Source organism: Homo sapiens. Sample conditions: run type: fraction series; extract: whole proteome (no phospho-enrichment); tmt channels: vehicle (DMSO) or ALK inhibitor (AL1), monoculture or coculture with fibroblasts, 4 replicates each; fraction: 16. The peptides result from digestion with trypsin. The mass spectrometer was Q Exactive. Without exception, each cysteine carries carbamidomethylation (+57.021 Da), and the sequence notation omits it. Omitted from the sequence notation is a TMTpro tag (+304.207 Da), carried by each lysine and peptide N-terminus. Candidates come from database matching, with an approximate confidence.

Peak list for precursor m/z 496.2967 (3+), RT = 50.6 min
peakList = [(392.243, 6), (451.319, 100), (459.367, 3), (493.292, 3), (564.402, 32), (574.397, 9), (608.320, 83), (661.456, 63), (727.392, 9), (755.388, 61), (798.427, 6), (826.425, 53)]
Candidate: STDFAPIK
How sure: confident, 99%
PTMs: only the fixed ones
Precursor error: -0.4 ppm
Explained intensity: 97%
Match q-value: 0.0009
From protein: Microtubule-associated protein 1B (MAP1B, P46821)
Protein positions: 1462-1469
Neutral mass: 1485.868 Da
Order not shown by the fragments: none
Peak labels: b1 at 392.243, y1 at 451.319, b2 at 493.292, y2 at 564.402, b3 at 608.320, y3 at 661.456, a4 at 727.392, b4 at 755.388, a5 at 798.427, b5 at 826.425